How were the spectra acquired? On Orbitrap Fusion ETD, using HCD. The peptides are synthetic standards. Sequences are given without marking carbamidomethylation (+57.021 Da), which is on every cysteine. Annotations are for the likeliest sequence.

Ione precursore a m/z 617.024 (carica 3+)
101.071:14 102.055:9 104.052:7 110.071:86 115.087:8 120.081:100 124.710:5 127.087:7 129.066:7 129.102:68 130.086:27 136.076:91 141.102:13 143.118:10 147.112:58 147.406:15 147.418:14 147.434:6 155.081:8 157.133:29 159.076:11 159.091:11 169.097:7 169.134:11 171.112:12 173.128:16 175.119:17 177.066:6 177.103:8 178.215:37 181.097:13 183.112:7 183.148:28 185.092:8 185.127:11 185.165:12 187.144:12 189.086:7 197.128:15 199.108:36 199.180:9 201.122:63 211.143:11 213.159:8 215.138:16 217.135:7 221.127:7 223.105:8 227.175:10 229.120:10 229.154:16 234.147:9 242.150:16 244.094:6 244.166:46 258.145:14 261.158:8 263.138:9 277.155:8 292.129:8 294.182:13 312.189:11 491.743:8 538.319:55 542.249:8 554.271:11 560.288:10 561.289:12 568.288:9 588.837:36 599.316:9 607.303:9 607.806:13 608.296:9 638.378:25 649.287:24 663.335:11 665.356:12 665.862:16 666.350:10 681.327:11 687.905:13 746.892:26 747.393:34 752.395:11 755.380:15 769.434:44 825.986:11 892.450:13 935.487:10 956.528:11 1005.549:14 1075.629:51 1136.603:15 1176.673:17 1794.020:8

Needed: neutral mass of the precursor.
Mass (neutral) 1848.050 Da, computed as (m/z − 1.00728) × 3.

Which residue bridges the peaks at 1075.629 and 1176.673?
Peak-to-peak difference 101.044; matches threonine (T), residue mass 101.048.

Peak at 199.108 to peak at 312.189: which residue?
Spacing 113.081 -> leucine or isoleucine (L/I), residue mass 113.084.

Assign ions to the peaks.
147.112 -> y1 +K, 244.166 -> y4++ +LVQ, 1075.629 -> y9, 538.319 -> y9++, 1176.673 -> y10 +T, 588.837 -> y10++, 638.378 -> y11++ +V, 687.905 -> y12++ +V, 769.434 -> y13++ +Y, 825.986 -> y14++ +I, 199.108 -> b2 +PT, 312.189 -> b3 +I, 129.102 -> y1-H2O, 130.086 -> y1-NH3, 258.145 -> y2-NH3, 181.097 -> b2-H2O, 294.182 -> b3-H2O, 171.112 -> a2, 101.071 -> immonium Q, 136.076 -> immonium Y

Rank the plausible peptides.
PTIYVVTPTYARLVQK (confidence 99%)

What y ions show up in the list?
y1, y4, y9, y10, y11, y12, y13 and y14.